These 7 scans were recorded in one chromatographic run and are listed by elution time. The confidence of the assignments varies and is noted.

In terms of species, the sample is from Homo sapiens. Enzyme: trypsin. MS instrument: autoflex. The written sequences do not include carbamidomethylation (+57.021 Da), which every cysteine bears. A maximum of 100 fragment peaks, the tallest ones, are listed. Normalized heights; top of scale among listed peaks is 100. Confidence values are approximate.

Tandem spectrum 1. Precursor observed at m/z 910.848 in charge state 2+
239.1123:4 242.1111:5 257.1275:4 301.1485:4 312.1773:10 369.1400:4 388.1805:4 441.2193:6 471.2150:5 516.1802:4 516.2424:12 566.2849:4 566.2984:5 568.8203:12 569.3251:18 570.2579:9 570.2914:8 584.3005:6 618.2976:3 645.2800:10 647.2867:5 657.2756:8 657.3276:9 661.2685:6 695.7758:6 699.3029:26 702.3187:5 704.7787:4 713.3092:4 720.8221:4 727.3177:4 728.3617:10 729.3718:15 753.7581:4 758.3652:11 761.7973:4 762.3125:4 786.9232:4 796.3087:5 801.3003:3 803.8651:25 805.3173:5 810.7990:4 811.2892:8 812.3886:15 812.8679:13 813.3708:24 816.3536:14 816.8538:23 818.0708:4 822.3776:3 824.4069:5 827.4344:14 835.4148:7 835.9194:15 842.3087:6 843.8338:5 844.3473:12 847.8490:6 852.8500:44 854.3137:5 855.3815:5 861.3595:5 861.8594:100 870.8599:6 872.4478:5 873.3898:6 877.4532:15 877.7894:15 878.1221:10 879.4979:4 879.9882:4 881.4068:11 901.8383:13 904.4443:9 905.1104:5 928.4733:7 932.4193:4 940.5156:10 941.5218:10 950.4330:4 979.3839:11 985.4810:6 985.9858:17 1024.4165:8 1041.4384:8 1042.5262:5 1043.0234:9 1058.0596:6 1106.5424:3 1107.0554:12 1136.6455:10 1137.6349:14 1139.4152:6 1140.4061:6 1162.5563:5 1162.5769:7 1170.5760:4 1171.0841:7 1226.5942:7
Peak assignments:
312.1773	y2
441.2193	y3
570.2579	y4
699.3029	y5
812.3886	y6
979.3839	y7
1139.4152	y8
842.3087	b7
881.4068	y7-H3PO4
1041.4384	y8-H3PO4
661.2685	y10-H3PO4^2
704.7787	y11-H3PO4^2
761.7973	y12-H3PO4^2
805.3173	y13-H3PO4^2
471.2150	b5-H3PO4
584.3005	b6-H3PO4
1024.4165	b9-H3PO4
861.8594	p-H3PO4^2
901.8383	p-H2O^2
Call: LSNSS(+79.97)LCS(+79.97)IEEEHR
Match probability: 85%
Close rivals: LSNS(+79.97)SLCS(+79.97)IEEEHR, probability 15%
These differ only in where the modification sits.
Formula: C66H111N21O33P2S | Bond coverage: 7 of 13 | Protein match: Ral GTPase-activating protein subunit alpha-2 (RALGAPA2, Q2PPJ7) | Neutral mass: 1819.681 Da | Stretches of unproven order: L1-L6, H13-R14

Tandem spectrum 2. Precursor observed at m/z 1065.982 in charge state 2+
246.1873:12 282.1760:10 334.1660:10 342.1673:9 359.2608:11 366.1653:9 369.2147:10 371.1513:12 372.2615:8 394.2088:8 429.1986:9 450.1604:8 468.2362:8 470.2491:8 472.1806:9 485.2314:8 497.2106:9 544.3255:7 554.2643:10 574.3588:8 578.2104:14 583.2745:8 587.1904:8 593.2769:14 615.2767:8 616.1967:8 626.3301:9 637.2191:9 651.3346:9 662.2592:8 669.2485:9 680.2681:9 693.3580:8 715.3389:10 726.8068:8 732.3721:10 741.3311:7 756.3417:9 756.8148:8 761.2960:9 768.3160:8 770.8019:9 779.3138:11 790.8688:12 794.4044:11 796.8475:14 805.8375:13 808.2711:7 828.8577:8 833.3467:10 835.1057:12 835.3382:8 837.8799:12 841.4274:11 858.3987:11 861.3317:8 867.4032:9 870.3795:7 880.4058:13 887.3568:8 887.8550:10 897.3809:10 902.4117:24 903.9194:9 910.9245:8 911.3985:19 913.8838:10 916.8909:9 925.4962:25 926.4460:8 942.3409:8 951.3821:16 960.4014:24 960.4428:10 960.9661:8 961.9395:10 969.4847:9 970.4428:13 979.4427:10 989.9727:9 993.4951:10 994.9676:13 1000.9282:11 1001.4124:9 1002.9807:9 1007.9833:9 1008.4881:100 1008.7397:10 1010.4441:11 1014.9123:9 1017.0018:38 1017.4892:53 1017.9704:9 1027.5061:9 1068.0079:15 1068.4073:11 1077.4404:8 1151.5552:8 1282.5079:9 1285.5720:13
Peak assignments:
359.2608	y3
574.3588	y5
925.4962	y8
669.2485	b6
768.3160	b7
1077.4404	b10
779.3138	b14^2
1151.5552	y10-H2O
867.4032	y16-H3PO4^2
910.9245	y17-H3PO4^2
951.3821	y17-NH3^2
960.4428	y18-H3PO4^2
1000.9282	y18-NH3^2
282.1760	b3-H2O
369.2147	b4-H3PO4
979.4427	b10-H3PO4
837.8799	b16-H3PO4^2
1017.0018	p-H3PO4^2
Call: IVSS(+79.97)SDVGHDEYSTQSLVK
Match probability: 55%
Close rivals: IVSSS(+79.97)DVGHDEYSTQSLVK, probability 35%; IVS(+79.97)SSDVGHDEYSTQSLVK, probability 10%
These differ only in where the modification sits.
Protein match: Spectrin beta chain, non-erythrocytic 1 (SPTBN1, Q01082) | Neutral mass: 2129.949 Da

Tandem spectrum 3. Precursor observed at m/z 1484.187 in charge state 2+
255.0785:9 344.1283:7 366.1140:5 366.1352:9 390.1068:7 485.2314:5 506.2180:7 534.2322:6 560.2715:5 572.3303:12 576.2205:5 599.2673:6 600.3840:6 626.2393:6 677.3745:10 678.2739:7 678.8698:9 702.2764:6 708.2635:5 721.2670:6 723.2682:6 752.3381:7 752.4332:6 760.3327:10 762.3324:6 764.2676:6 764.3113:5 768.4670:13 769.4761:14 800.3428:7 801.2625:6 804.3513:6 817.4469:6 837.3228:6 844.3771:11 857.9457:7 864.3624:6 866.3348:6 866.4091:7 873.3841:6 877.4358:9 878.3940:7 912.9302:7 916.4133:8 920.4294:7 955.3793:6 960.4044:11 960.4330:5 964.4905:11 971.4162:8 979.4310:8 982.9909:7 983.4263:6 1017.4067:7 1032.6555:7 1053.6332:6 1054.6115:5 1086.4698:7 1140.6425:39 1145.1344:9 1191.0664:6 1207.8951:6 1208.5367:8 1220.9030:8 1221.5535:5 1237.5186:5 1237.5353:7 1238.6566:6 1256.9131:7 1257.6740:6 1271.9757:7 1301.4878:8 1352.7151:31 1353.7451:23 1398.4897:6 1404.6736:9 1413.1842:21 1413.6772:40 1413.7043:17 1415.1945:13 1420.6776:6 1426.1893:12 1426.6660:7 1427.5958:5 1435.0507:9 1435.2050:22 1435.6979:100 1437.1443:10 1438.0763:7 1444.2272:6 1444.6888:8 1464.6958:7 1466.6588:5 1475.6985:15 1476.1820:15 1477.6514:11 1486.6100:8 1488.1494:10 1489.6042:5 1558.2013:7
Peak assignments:
600.3840	y5
768.4670	y7
1053.6332	y9
1140.6425	y10
1352.7151	y12
866.4091	y15^2
560.2715	b6
1238.6566	y11-NH3
817.4469	y15-H3PO4^2
844.3771	b10-H2O
1435.2050	p-H3PO4^2
1475.6985	p-NH3^2
Call: TNSGISSASGGSTEPTT(+79.97)PDSERPAQALLR
Match probability: 65%
Close rivals: TNSGISSASGGSTEPT(+79.97)TPDSERPAQALLR, probability 15%
These differ only in where the modification sits.
Neutral mass: 2966.359 Da

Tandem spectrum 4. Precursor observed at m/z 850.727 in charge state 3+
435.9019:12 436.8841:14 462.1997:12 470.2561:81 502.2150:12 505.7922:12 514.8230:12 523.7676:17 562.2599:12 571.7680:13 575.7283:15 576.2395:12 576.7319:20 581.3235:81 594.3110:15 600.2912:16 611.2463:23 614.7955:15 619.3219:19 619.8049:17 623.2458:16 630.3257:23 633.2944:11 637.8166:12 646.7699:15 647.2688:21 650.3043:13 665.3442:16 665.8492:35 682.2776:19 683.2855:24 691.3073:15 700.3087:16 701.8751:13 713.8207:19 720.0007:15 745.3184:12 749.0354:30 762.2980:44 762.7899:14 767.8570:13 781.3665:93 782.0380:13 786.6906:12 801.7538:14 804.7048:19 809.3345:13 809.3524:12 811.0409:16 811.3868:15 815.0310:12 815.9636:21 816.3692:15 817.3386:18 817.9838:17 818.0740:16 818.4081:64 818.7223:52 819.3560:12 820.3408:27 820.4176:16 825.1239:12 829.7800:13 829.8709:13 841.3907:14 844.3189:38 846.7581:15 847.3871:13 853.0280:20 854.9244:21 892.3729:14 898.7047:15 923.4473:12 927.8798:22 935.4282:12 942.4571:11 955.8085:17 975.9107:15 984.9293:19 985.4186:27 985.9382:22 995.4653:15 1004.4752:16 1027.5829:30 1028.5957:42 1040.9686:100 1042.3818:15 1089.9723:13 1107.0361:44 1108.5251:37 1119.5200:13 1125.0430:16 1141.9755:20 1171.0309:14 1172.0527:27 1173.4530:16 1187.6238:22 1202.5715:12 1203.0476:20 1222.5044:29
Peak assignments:
470.2561	y4
1027.5829	y9
1187.6238	y10
594.3110	y10^2
665.3442	y12^2
942.4571	y17^2
892.3729	b7
575.7283	b9^2
611.2463	b10^2
646.7699	b11^2
682.2776	b12^2
762.2980	b13^2
927.8798	b16^2
1040.9686	b18^2
505.7922	y9-NH3^2
1089.9723	y19-NH3^2
923.4473	b8-H3PO4
562.2599	b10-H3PO4^2
633.2944	b12-H3PO4^2
935.4282	b17-H3PO4^2
975.9107	b17-NH3^2
818.0740	p-H3PO4^3
647.2688	b11^2+i
Call: RTPT(+79.97)MPQEEAAACPPHILPPEK
Match probability: 55%
Close rivals: RT(+79.97)PTMPQEEAAACPPHILPPEK, probability 45%
These differ only in where the modification sits.
Protein match: Cyclin-dependent kinase 12 (CDK12, Q9NYV4) | Neutral mass: 2549.159 Da

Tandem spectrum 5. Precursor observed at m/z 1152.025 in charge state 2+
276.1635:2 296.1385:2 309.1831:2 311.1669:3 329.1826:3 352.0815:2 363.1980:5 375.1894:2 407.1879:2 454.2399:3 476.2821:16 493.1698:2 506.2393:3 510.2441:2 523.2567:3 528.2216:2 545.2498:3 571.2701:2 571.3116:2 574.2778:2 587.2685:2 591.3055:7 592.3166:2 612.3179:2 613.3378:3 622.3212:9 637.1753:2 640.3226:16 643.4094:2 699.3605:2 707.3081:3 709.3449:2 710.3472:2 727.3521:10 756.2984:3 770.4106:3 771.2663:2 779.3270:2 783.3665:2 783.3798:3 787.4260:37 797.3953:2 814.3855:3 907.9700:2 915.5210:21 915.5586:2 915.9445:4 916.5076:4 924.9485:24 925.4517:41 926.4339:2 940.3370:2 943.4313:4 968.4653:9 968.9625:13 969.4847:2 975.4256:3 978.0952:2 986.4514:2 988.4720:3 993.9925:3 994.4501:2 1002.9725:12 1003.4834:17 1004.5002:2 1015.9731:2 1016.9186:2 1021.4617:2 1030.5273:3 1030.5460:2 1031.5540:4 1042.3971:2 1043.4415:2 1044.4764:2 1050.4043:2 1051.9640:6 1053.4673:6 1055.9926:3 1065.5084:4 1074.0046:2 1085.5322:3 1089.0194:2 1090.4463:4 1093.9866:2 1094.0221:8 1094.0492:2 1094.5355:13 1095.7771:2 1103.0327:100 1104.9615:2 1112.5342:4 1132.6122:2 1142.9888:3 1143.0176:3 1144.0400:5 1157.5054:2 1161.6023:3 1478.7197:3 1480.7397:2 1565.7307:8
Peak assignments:
276.1635	y2
363.1980	y3
476.2821	y4
591.3055	y5
787.4260	y7
915.5210	y8
1030.5460	y9
1161.6023	y10
1478.7197	y13
1565.7307	y14
783.3798	y14^2
924.9485	y17^2
968.4653	y18^2
1051.9640	y19^2
574.2778	y5-NH3
770.4106	y7-NH3
915.9445	y17-H2O^2
1002.9725	y19-H3PO4^2
1043.4415	y19-NH3^2
640.3226	b7-H3PO4
727.3521	b8-H3PO4
814.3855	b9-H3PO4
943.4313	b10-H3PO4
1044.4764	b11-H3PO4
1015.9731	b20-H3PO4^2
1103.0327	p-H3PO4^2
1143.0176	p-H2O^2
587.2685	int(PSVSSE)
925.4517	y17^2+i
968.9625	y18^2+i
Call: SIS(+79.97)SPSVSSETMDKPVDLSTR
Match probability: 75%
Close rivals: SISSPS(+79.97)VSSETMDKPVDLSTR, probability 10%; SISS(+79.97)PSVSSETMDKPVDLSTR, probability 10%; S(+79.97)ISSPSVSSETMDKPVDLSTR, probability 5%
These differ only in where the modification sits.
Protein match: E3 SUMO-protein ligase RanBP2 (RANBP2, P49792) | Neutral mass: 2302.035 Da

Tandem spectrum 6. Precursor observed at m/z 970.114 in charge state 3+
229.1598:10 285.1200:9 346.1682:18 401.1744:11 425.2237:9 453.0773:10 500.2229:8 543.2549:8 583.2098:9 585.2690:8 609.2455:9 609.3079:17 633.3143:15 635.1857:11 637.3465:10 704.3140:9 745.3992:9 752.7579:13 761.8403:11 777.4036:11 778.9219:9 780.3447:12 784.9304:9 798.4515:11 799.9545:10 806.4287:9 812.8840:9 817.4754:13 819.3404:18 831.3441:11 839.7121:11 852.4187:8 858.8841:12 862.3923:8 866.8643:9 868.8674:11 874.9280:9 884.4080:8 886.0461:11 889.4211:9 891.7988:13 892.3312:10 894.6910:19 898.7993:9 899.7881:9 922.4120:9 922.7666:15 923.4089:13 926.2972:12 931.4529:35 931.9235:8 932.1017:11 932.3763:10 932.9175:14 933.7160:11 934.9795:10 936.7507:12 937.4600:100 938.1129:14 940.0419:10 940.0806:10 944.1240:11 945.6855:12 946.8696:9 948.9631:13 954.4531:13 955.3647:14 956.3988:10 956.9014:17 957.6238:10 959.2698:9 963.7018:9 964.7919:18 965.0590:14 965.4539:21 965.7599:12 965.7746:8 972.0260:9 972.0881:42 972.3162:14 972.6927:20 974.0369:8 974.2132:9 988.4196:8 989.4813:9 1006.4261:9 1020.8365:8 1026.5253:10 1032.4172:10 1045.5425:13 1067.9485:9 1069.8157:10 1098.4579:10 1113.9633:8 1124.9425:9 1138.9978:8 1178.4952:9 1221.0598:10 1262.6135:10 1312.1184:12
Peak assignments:
745.3992	y6
819.3404	b14^2
868.8674	b15^2
932.9175	b16^2
1138.9978	b20^2
1026.5253	y9-H2O
937.4600	p-H3PO4^3
Call: RTGSDHT(+79.97)NPTS(+79.97)PLLVKPSDLLEENK
Match probability: 15%
Close rivals: RTGS(+79.97)DHTNPTS(+79.97)PLLVKPSDLLEENK, probability 15%; RTGSDHTNPT(+79.97)S(+79.97)PLLVKPSDLLEENK, probability 10%; RTGS(+79.97)DHT(+79.97)NPTSPLLVKPSDLLEENK, probability 5%
These differ only in where the modification sits.
Neutral mass: 2907.320 Da

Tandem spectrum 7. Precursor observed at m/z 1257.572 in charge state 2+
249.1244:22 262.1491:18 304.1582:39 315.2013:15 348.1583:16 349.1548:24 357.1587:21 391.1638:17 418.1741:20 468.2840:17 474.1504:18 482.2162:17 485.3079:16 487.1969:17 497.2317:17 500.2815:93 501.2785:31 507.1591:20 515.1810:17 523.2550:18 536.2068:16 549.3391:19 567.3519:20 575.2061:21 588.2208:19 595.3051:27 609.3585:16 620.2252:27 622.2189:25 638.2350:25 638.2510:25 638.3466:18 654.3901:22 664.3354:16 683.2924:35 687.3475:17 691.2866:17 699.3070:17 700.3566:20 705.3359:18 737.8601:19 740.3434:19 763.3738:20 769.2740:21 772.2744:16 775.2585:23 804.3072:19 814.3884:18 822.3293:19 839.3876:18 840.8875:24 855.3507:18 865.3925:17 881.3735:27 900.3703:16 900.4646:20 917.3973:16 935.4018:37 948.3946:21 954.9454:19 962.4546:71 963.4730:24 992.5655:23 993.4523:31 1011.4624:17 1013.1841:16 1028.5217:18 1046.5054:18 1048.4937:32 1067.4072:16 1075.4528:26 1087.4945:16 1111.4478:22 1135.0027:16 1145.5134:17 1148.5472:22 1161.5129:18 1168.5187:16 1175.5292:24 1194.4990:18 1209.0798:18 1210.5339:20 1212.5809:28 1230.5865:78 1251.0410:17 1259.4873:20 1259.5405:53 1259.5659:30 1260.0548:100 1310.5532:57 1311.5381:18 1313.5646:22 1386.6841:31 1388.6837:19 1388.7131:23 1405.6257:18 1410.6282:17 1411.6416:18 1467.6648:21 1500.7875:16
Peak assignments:
304.1582	y2
500.2815	y4
1310.5532	y11
349.1548	b3
638.2350	b6
822.3293	b8
935.4018	b9
1048.4937	b10
1388.6837	b14
1212.5809	y11-H3PO4
418.1741	b4-H2O
620.2252	b6-H2O
804.3072	b8-H2O
917.3973	b9-H2O
1087.4945	b11-H2O
Call: SFNSDSPSIIGVPSETQTS(+79.97)PVER
Match probability: 65%
Close rivals: SFNSDSPSIIGVPS(+79.97)ETQTSPVER, probability 10%; SFNSDSPS(+79.97)IIGVPSETQTSPVER, probability 5%
These differ only in where the modification sits.
Neutral mass: 2513.129 Da